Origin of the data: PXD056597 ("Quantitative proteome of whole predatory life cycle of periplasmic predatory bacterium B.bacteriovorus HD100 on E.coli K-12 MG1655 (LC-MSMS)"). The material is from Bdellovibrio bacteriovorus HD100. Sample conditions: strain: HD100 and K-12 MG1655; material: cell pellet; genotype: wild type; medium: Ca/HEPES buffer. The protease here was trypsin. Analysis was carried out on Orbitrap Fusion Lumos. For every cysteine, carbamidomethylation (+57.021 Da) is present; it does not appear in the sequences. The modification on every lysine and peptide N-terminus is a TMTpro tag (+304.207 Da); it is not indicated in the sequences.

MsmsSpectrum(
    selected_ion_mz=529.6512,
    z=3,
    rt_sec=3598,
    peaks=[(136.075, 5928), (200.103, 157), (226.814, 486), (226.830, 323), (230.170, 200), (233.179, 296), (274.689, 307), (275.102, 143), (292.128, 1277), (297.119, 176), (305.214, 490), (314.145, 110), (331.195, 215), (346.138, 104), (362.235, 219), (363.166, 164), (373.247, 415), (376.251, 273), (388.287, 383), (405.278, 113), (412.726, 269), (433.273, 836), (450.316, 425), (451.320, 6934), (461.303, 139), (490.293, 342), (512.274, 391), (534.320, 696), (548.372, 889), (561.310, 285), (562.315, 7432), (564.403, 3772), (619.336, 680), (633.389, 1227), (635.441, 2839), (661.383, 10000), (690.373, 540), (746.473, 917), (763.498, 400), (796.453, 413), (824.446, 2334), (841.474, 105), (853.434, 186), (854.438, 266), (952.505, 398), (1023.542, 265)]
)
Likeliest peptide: GAEVYQAIK (99%)
Mods: only the fixed ones
Calculated mass: 1585.9325 Da
Cleavages seen: 8 of 8
Protein: Cation efflux system protein, AcrB/AcrD/AcrF family protein (Bd2226, Q6ML00)
Residues: 657-665
Neutral mass: 1585.932 Da
Order taken from the database: none
Peaks accounted for: 136.075 imm(Y) | 200.103 internal QA | 292.128 internal YQ | 305.214 whole tag | 362.235 b1 | 363.166 internal YQA | 405.278 a2 | 433.273 b2 | 451.320 y1 | 534.320 a3 | 562.315 b3 | 564.403 y2 | 633.389 a4 | 635.441 y3 | 661.383 b4 | 746.473 y4-17 | 763.498 y4 | 796.453 a5 | 824.446 b5 | 952.505 b6 | 1023.542 b7